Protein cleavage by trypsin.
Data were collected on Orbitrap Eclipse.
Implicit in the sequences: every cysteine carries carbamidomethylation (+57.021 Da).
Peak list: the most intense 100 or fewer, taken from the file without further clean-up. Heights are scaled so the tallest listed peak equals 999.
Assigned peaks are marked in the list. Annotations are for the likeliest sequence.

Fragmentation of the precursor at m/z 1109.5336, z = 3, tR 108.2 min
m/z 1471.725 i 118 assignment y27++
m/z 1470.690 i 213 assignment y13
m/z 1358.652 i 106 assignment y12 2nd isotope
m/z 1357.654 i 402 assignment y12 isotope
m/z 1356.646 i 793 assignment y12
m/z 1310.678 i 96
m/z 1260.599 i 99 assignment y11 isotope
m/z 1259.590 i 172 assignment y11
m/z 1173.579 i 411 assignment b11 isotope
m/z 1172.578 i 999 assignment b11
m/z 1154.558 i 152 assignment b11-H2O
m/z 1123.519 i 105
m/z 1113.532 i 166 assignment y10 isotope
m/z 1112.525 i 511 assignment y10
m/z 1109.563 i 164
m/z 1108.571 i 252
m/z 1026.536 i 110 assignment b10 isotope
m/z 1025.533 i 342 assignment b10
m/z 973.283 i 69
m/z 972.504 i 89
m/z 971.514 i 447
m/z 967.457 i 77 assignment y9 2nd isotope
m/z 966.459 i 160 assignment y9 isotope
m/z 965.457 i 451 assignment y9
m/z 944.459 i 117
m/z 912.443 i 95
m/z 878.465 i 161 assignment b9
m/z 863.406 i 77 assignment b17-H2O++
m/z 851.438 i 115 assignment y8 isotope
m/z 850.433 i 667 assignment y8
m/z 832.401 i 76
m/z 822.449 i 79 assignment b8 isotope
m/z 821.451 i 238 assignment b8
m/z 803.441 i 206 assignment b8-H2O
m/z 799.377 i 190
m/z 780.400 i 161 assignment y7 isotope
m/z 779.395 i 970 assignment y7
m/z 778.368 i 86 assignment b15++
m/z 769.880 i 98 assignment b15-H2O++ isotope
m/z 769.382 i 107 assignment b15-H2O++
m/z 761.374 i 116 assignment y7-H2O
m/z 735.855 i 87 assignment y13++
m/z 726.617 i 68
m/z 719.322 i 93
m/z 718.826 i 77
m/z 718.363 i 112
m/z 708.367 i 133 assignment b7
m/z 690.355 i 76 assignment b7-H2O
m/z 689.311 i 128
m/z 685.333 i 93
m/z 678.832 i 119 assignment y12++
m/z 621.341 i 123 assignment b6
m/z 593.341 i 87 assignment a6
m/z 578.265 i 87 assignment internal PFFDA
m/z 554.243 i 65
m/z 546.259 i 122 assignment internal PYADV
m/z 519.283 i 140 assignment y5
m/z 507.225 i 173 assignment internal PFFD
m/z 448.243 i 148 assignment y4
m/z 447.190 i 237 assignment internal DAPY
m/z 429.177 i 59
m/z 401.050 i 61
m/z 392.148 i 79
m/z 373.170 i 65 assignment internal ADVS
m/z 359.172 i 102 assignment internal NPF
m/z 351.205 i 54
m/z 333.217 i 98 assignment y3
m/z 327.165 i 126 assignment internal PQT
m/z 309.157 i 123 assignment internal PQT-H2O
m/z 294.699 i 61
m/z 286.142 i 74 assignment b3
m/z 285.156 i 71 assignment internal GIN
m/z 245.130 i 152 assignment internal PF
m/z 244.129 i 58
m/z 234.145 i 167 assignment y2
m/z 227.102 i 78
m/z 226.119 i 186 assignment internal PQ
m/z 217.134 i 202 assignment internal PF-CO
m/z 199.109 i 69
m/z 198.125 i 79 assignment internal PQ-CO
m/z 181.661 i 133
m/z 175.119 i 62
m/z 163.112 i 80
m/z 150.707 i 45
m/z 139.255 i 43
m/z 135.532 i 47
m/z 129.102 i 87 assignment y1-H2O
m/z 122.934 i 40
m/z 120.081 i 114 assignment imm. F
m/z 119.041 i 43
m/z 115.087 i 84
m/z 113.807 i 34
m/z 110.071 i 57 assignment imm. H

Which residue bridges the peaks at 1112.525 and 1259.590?
Subtraction gives 147.065, which matches the residue mass of phenylalanine (F) (147.068).

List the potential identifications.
{"LDGVVHSIGFM(ox)PQTGMGINPFFDAPYADVSK": 0.98}

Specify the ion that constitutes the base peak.
The peak at m/z 1172.578 is the ion b11, which here means the first 11 residues (LDGVVHSIGFM), charge 1+.

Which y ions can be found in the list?
y2, y3, y4, y5, y7, y8, y9, y10, y11, y12, y13 and y27.

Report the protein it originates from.
Enoyl-[acyl-carrier-protein] reductase [NADH] (inhA, P9WGR1), residues 88 to 118.

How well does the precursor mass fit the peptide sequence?
Calc. m/z 1109.5335, error +0.1 ppm.